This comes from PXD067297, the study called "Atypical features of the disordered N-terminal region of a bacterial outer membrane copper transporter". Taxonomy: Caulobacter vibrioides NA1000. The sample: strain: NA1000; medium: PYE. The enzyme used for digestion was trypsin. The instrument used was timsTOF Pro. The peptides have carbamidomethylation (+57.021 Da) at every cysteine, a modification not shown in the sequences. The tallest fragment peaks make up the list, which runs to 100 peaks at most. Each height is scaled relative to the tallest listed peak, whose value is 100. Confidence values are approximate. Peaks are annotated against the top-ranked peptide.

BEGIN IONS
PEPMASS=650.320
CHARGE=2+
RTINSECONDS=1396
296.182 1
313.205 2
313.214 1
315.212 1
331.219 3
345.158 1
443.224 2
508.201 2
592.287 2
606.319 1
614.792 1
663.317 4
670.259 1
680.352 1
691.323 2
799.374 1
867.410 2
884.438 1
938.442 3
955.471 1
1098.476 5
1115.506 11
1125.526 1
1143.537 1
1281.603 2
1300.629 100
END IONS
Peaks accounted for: 331.219 is y_2; 680.352 is y_5; 884.438 is y_7; 955.471 is y_8; 1115.506 is y_9; 614.792 is y_10²⁺; 345.158 is b_3; 691.323 is b_7; 1125.526 is b_10; 592.287 is y_4-NH3; 663.317 is y_5-NH3; 867.410 is y_7-NH3; 938.442 is y_8-NH3; 1098.476 is y_9-NH3
Likeliest peptide: AICAGFAYDRR
Est. probability: 99%
Alternatives: none close
Modifications: only the fixed ones
Molecular formula: C56H86N18O16S
Matched intensity: 26%
Bond coverage: 8 of 10
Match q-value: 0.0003
Protein: Cobaltochelatase subunit CobS (CCNA_03115, A0A0H3CCB1)
Neutral mass: 1298.625 Da
Order not shown by the fragments: G5-F6, Y8-D9